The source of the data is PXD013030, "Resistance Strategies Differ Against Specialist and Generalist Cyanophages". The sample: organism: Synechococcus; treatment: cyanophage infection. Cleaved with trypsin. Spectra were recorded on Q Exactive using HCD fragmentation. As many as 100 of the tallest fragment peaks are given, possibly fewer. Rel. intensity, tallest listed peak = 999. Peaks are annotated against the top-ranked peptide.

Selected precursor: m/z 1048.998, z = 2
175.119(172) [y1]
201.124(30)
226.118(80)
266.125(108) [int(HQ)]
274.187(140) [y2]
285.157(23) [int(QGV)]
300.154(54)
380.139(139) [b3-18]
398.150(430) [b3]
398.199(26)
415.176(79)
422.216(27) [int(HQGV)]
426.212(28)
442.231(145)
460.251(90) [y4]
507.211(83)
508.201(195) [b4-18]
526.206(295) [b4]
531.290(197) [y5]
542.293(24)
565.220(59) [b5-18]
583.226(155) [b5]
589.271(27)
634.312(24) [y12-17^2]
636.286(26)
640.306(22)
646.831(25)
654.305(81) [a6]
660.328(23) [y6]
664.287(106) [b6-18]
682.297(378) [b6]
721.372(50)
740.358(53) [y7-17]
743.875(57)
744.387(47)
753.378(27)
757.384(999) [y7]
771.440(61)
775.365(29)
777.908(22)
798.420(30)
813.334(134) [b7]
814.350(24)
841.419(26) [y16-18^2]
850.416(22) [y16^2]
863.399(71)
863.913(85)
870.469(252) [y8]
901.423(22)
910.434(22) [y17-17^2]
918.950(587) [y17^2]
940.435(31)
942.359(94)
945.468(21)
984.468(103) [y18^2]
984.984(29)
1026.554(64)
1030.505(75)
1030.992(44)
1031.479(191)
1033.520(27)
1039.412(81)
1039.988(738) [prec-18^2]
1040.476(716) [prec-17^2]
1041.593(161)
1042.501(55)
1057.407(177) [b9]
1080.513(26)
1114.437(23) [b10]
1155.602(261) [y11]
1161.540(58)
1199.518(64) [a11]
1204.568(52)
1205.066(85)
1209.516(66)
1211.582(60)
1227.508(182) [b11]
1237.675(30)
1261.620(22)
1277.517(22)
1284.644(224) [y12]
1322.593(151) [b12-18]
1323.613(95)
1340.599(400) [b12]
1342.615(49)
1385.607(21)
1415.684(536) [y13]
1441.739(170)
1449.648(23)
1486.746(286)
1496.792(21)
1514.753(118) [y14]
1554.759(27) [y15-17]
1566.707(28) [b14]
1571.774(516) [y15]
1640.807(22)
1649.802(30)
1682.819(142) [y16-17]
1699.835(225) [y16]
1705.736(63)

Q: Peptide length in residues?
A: Its length is 19 residues.

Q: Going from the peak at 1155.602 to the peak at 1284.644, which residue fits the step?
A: They sit 129.042 apart, and that matches glutamate (E) (residue mass 129.043).

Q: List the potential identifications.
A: EMHQGVMEDGLLPEAGEVR 0.99